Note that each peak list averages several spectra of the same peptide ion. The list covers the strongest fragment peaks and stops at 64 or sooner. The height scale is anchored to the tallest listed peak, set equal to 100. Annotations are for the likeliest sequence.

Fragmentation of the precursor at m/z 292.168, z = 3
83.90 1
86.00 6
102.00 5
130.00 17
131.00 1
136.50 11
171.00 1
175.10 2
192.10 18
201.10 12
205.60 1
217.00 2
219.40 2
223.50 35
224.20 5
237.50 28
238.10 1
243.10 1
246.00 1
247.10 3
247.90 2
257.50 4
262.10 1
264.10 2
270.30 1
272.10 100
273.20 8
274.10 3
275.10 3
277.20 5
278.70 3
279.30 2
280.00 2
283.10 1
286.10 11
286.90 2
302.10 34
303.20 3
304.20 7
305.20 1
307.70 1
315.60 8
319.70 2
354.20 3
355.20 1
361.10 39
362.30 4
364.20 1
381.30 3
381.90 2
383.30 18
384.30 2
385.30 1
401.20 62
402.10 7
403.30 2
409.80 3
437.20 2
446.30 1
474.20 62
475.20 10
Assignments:
| m/z | ion |
|---|---|
| 175.10 | y1 +R |
| 272.10 | y2 +P |
| 136.50 | y2++ |
| 401.20 | y3 +E |
| 201.10 | y3++ |
| 257.50 | y4++ +I |
| 304.20 | b2 +RF |
| 361.10 | b3 +G |
| 474.20 | b4 +I |
| 237.50 | b4++ |
| 302.10 | b5++ +E |
| 86.00 | Imm-L/I |
| 362.30 | b3 isotope |
| 402.10 | y3 isotope |
| 475.20 | b4 isotope |
Putative IDs:
- RFGIEPR (confidence 98%)
Chemical formula: C39H63N13O10
Calculated monoisotopic mass: 873.4821 Da
Cleavages seen: 5 of 6
Order not fixed by the main ion series: R1-F2

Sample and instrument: Taxonomy: Escherichia coli. MS/MS fragmentation: CID. MS2 resolution: low (0.5 m/z tolerance).